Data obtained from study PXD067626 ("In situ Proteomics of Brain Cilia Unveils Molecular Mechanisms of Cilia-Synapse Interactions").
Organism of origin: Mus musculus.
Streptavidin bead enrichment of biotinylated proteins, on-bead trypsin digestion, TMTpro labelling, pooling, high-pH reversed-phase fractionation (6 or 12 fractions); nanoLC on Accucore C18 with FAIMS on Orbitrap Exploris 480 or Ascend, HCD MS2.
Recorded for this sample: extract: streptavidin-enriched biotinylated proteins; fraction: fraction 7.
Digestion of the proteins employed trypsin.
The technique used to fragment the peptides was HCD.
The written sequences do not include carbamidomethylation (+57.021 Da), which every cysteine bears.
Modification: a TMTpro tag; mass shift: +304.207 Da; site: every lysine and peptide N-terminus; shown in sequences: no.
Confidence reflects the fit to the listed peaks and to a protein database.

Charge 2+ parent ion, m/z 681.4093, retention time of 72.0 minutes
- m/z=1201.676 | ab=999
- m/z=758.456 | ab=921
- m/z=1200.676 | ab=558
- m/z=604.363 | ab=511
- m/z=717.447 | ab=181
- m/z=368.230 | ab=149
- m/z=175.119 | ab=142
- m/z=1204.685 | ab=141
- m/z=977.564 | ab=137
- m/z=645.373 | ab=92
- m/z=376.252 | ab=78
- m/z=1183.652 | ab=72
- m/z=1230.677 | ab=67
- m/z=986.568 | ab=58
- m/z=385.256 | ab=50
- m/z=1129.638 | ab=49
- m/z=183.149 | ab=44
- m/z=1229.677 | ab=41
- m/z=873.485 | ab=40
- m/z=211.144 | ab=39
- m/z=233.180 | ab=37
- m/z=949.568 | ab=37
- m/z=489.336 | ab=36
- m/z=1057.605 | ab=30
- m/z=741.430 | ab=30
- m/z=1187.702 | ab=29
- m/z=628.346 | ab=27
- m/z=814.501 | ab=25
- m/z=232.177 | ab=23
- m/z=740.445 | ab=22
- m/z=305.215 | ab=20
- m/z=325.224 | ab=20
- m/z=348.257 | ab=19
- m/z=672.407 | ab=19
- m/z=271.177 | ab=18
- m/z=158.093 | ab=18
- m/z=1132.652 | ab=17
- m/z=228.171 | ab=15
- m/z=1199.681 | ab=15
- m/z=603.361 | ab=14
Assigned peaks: 175.119 y1 +R, 385.256 y3 +PL, 645.373 y5 +PY, 758.456 y6 +L, 873.485 y7 +D, 986.568 y8 +L, 376.252 b1 +A, 489.336 b2 +L, 604.363 b3 +D, 717.447 b4 +L, 814.501 b5 +P, 977.564 b6 +Y, 1187.702 b8 +PL, 158.093 y1-NH3, 271.177 y2-NH3, 368.230 y3-NH3, 628.346 y5-NH3, 741.430 y6-NH3, 348.257 a1, 949.568 a6, 672.407 precursor-H2O²⁺, 183.149 int LP-CO, 211.144 int LP, 305.215 cleaved tag
Leading candidate: ALDLPYPLR - 0.99
Monoisotopic mass: 1360.8039 Da
Mass error: +0.1 ppm
Matched intensity: 56%
Cleavages seen: 7 of 8
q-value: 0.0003
Source protein: Zinc finger FYVE domain-containing protein 26 (Zfyve26, Q5DU37)
Taxon: Mus musculus